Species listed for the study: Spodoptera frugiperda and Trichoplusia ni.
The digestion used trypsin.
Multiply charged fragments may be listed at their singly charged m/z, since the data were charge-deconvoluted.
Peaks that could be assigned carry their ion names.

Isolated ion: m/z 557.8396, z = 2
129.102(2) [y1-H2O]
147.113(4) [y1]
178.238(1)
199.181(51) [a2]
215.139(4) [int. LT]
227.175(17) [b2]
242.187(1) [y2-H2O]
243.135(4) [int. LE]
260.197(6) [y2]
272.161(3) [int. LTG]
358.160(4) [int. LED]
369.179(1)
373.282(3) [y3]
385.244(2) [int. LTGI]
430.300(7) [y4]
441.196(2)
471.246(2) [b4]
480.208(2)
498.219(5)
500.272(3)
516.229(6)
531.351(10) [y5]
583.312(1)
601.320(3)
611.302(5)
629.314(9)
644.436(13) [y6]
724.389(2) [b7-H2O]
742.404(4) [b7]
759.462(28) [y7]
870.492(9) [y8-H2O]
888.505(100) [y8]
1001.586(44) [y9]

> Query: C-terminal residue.
Lysine, written K.

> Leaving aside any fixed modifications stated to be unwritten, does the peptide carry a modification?
No modifications to list.

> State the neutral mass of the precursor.
1113.665 Da, obtained as 2 × (m/z − 1.00728).

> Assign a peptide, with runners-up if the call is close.
ILEDLTGILK 99%

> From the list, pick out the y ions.
y1, y2, y3, y4, y5, y6, y7, y8 and y9.